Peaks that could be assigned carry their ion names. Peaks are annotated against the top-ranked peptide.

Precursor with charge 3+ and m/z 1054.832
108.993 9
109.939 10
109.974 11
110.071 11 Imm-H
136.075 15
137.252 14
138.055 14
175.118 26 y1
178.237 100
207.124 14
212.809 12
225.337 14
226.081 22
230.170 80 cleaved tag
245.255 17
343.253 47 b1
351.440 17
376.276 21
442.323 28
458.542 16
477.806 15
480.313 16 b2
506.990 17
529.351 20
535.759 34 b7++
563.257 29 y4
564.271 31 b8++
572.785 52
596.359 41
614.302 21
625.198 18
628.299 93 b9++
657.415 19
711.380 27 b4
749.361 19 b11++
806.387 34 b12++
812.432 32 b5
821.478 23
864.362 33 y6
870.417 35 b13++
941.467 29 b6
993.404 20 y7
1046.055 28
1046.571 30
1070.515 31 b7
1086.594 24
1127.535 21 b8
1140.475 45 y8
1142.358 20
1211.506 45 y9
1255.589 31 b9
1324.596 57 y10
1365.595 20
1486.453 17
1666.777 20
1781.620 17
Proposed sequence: [+229.1629]-LHAC[+57.0215]TEEGQLENQVIAFEWDEMQR - confident, 99%
Elemental formula: C133[13C]4H209N36[15N]O45S2
Matched intensity: 53%
Backbone bonds with an ion: 18 of 23
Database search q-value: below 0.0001
Residues the ladder does not order: A3-C4, L10-E11, W19-D20, E21-Q23

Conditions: Source species: Felis catus. The proteins had been digested by trypsin. The data come from Orbitrap Fusion Lumos.